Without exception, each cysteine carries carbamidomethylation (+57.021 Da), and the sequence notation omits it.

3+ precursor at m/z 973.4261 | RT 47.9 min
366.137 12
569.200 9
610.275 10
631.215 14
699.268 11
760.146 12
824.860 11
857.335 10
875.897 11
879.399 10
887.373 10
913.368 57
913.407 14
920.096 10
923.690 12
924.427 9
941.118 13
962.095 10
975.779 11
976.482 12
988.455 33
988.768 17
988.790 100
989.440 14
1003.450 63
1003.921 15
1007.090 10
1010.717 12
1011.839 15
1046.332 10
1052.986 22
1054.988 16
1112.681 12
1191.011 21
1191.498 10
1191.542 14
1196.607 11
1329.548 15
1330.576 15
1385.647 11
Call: LFDYCDVPQCAASSFDCGKPQVEPK [60%] or something unlisted [40%]
Precursor neutral mass: 2917.256 Da
Peaks accounted for:
ion	m/z
y18²⁺	1003.450
b7	913.368
y19²⁺	1052.986
y23²⁺	1329.548
b5	699.268

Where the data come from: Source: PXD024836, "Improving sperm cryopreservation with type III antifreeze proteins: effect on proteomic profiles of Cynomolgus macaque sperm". Digest: trypsin. MS instrument: timsTOF Pro.